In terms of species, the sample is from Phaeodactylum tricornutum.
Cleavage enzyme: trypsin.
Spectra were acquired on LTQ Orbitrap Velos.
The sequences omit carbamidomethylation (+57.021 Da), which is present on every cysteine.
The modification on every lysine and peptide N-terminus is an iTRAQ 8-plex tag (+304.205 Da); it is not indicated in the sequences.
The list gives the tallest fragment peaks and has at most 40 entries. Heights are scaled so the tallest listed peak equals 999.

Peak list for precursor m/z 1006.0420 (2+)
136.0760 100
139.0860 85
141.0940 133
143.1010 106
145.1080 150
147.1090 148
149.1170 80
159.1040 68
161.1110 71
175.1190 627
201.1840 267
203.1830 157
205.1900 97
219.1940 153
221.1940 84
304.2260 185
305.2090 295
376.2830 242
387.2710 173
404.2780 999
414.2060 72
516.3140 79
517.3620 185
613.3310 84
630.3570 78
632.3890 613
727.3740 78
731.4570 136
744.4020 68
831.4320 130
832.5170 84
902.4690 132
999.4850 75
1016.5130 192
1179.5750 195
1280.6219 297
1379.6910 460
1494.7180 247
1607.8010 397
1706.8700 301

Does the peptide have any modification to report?
The answer is no.

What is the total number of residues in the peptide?
The peptide has 15 residues.

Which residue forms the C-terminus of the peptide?
Residue: arginine (R).

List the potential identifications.
* VLDVTYNASNNELVR [99%]

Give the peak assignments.
136.0760 immonium Y; 175.1190 y1; 376.2830 a1; 387.2710 y3; 404.2780 b1; 516.3140 y4; 517.3620 b2; 613.3310 y5-NH3; 630.3570 y5; 632.3890 b3; 727.3740 y6-NH3; 731.4570 b4; 744.4020 y6; 831.4320 y7; 902.4690 y8; 999.4850 y9-NH3; 1016.5130 y9; 1179.5750 y10; 1280.6219 y11; 1379.6910 y12; 1494.7180 y13; 1607.8010 y14

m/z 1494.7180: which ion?
The identity of the m/z 1494.7180 peak is y13: the last 13 residues (DVTYNASNNELVR), charge 1+.

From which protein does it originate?
40S ribosomal protein S8 (PTTT1_LOCUS1845, A0A8J9SD94), residues 78 to 92.